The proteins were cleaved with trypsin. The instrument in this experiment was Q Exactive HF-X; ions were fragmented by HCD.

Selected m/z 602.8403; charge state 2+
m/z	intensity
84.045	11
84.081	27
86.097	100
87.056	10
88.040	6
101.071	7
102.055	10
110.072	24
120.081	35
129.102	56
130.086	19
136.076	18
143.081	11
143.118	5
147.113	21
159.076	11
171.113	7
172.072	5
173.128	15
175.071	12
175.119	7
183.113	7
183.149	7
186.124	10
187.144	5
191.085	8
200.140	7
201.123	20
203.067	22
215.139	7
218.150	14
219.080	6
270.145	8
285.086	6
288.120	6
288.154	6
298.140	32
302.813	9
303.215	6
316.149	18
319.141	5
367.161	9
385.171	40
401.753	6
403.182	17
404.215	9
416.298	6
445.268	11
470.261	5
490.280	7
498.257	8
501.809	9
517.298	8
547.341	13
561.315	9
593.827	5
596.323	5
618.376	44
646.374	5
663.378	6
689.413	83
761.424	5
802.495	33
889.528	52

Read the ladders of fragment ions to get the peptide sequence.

With m/z 602.8403 and charge 2+, the precursor has a neutral mass of 1203.666 Da.

Beginning at water plus a proton (19.018), read the y ions from the C-terminus:
y1 147.113: +128.095 = K
y2 303.215: +156.102 = R
y3 416.298: +113.083 = L/I
y4 547.341: +131.043 = M
y5 618.376: +71.035 = A
y6 689.413: +71.037 = A
y7 802.495: +113.082 = L/I
y8 889.528: +87.033 = S
Spacing between the final y ion and MH+: 315.15 = a stretch that the mass alone does not identify

For the b series, read from the N-terminus and start from a proton (1.007):
b2 203.067: +202.060 = a gap that fits A + M, or C + V, or D + S (order open)
b3 316.149: +113.082 = L/I
b4 403.182: +87.033 = S

Together the steps give <gap 202.060>LSLAAMLRK, with each open stretch written as its mass. L stands for leucine or isoleucine, which have the same mass.

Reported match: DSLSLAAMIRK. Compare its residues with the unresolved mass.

202.060 Da is DS, whose residues add up to 202.059.
Peptide mass: 1203.665 Da (calculated).

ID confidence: confident
Annotation: 84.081 imm(K-NH3); 86.097 imm(L/I); 88.040 a1; 129.102 y1-H2O; 130.086 y1-NH3; 143.081 int. AA; 147.113 y1; 173.128 int. SL-CO; 175.071 a2; 183.113 int. SL-H2O; 201.123 int. SL; 203.067 b2; 288.154 a3; 298.140 b3-H2O; 303.215 y2; 316.149 b3; 385.171 b4-H2O; 401.753 y7^2+; 403.182 b4; 416.298 y3; 445.268 y8^2+; 498.257 b5-H2O; 501.809 y9^2+; 547.341 y4; 618.376 y5; 689.413 y6; 802.495 y7; 889.528 y8